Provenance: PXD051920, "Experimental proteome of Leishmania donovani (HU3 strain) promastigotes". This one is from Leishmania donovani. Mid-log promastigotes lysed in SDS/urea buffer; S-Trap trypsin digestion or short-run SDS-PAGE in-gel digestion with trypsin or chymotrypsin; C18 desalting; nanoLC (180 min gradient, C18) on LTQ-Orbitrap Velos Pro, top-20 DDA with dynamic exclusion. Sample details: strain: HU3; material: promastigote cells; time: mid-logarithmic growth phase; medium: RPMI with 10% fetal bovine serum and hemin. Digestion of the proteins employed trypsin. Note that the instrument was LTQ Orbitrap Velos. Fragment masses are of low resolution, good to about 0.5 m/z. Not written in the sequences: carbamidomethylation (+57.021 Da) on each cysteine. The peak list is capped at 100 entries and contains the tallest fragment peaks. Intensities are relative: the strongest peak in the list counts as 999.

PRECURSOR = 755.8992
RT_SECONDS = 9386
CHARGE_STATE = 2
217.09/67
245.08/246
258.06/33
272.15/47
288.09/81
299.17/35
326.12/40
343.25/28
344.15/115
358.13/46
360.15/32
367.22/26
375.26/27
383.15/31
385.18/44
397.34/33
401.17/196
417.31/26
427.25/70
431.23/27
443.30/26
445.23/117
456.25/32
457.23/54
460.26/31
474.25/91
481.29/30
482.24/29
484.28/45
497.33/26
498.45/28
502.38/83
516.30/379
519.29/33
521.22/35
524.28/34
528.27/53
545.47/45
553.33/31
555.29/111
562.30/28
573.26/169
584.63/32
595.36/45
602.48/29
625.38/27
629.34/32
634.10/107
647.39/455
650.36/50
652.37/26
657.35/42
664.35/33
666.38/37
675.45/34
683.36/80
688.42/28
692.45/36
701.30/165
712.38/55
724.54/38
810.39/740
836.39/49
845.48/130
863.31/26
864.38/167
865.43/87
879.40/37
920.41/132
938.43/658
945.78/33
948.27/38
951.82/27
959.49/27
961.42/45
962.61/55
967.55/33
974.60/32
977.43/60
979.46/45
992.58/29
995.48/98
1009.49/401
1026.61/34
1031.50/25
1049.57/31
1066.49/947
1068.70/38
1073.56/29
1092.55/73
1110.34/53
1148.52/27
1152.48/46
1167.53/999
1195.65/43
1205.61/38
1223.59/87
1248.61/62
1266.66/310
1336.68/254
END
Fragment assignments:
- 288.09: y2
- 401.17: y3
- 516.30: y4
- 647.39: y5
- 810.39: y6
- 938.43: y7
- 1009.49: y8
- 1066.49: y9
- 1167.53: y10
- 1266.66: y11
- 634.10: y11++
- 245.08: b2
- 344.15: b3
- 445.23: b4
- 502.38: b5
- 573.26: b6
- 701.30: b7
- 864.38: b8
- 995.48: b9
- 1223.59: b11
- 1336.68: b12
- 629.34: y5-H2O
- 920.41: y7-H2O
- 1049.57: y9-NH3
- 1248.61: y11-H2O
- 326.12: b3-H2O
- 427.25: b4-H2O
- 484.28: b5-H2O
- 555.29: b6-H2O
- 683.36: b7-H2O
- 977.43: b9-H2O
- 1092.55: b10-H2O
- 1205.61: b11-H2O
- 217.09: a2
- 417.31: a4
- 474.25: a5
- 836.39: a8
- 865.43: b8 M+1
Possible identities:
1. LMVTGAQYMDLIR (confidence 0.99)
Mods: none
Molecular formula: C66H111N17O19S2
Precursor error: +10.2 ppm
Explained intensity: 77%
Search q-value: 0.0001
Measured neutral mass: 1509.784 Da
Order not fixed by the main ion series: L1-M2